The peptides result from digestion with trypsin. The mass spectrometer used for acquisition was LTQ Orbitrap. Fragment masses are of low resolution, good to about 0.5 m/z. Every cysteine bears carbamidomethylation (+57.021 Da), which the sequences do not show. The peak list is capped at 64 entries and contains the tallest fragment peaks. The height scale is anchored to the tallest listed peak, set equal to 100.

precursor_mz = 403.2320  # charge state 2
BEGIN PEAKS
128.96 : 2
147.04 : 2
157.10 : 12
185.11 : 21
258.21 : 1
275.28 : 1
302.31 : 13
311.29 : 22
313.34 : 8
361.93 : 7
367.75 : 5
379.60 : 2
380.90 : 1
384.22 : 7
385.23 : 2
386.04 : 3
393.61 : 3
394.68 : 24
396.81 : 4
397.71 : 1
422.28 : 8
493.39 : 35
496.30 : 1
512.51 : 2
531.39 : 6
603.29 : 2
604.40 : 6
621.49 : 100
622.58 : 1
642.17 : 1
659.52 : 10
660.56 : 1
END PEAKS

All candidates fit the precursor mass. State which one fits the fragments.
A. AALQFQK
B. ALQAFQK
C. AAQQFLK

B (ALQAFQK).

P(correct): 99%
Matched peaks: {"621.49": "y5", "493.39": "y4", "311.29": "y5^2+", "185.11": "b2", "157.10": "a2", "659.52": "b6", "422.28": "y3", "313.34": "b3", "384.22": "b4", "531.39": "b5", "604.40": "y5-NH3", "367.75": "y6^2+", "147.04": "y1", "385.23": "b4 isotope", "275.28": "y2", "660.56": "b6 isotope", "622.58": "y5 isotope"}